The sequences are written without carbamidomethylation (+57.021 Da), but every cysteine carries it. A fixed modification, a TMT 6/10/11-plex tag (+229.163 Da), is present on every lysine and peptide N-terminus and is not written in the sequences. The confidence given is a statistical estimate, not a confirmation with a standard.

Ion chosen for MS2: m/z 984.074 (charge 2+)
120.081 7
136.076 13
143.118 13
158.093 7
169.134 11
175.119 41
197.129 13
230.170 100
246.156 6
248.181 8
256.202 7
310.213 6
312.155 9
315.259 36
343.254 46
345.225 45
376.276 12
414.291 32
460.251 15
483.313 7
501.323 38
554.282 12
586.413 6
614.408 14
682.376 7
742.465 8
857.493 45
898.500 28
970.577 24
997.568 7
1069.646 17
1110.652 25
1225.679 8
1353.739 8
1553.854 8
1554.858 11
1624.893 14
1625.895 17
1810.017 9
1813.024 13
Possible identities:
1. IASIQDLVPVLEDVAR, almost certain
Modified residues: only the fixed ones; Formula: C85[13C]4H152N21[15N]O27; Calculated monoisotopic mass: 1966.1302 Da; Intensity explained: 87%; Measured neutral mass: 1966.133 Da
Explained peaks: 175.119 [y1]; 246.156 [y2]; 345.225 [y3]; 460.251 [y4]; 898.500 [y8]; 997.568 [y9]; 1110.652 [y10]; 1225.679 [y11]; 1353.739 [y12]; 1553.854 [y14]; 1624.893 [y15]; 343.254 [b1]; 414.291 [b2]; 501.323 [b3]; 614.408 [b4]; 742.465 [b5]; 857.493 [b6]; 970.577 [b7]; 1069.646 [b8]; 158.093 [y1-17]; 483.313 [b3-18]; 315.259 [a1]; 586.413 [a4]; 169.134 [VP-28 internal]; 197.129 [VP internal]; 310.213 [LVP internal]; 554.282 [PVLED internal]; 230.170 [intact tag]; 1554.858 [y14 13C]; 1625.895 [y15 13C]

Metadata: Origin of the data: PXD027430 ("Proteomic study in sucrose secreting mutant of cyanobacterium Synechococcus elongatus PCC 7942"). Species: Synechococcus elongatus PCC 7942 = FACHB-805. Conditions of this sample: strain: PCC 7942. The digest was prepared with trypsin. Data acquired on Q Exactive HF.